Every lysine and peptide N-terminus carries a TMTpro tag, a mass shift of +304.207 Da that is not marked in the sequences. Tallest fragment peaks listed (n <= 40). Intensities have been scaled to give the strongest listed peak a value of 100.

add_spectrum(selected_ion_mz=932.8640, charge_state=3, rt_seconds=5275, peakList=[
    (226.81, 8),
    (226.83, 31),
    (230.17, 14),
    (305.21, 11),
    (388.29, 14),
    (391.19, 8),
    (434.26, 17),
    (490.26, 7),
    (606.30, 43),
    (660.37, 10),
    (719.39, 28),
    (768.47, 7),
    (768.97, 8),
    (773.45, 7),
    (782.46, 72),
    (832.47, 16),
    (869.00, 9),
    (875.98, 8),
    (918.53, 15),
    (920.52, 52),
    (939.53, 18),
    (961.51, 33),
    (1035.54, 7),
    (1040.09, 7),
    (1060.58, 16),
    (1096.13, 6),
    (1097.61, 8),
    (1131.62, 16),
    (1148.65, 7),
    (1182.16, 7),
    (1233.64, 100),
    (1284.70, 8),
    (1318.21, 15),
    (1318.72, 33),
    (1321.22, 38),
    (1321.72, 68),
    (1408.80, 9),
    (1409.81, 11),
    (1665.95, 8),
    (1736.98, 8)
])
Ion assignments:
* 391.19 = y(3)
* 490.26 = y(4)
* 660.37 = y(6)
* 773.45 = y(7)
* 920.52 = y(8)
* 1035.54 = y(9)
* 1233.64 = y(11)
* 1665.95 = y(12)
* 1736.98 = y(13)
* 869.00 = y(13)^2+
* 918.53 = y(14)^2+
* 1096.13 = y(17)^2+
* 1182.16 = y(19)^2+
* 434.26 = b(1)
* 606.30 = b(3)
* 719.39 = b(4)
* 832.47 = b(5)
* 961.51 = b(6)
* 1060.58 = b(7)
* 1131.62 = b(8)
* 782.46 = b(9)^2+
* 1097.61 = b(15)^2+
* 305.21 = cleaved tag
Best hit: EGDILEVAKPTDFLGIVSER
Confidence: fairly confident, 90%
PTMs: only the fixed ones | Chemical formula: C113[13C]14H208N26[15N]4O39 | Theoretical neutral mass: 2795.5566 Da | Intensity explained: 62% | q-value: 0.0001 | Organism: Bdellovibrio bacteriovorus | Residues the ladder does not order: G2-D3, P10-T11, S18-R20

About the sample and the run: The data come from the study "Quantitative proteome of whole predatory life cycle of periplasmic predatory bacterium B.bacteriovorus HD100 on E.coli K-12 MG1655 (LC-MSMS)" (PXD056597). Sampled organism(s): Bdellovibrio bacteriovorus HD100. Sample conditions: strain: HD100 and K-12 MG1655; material: cell pellet; genotype: wild type; medium: Ca/HEPES buffer. Proteins were proteolysed with trypsin. MS instrument: Orbitrap Fusion Lumos.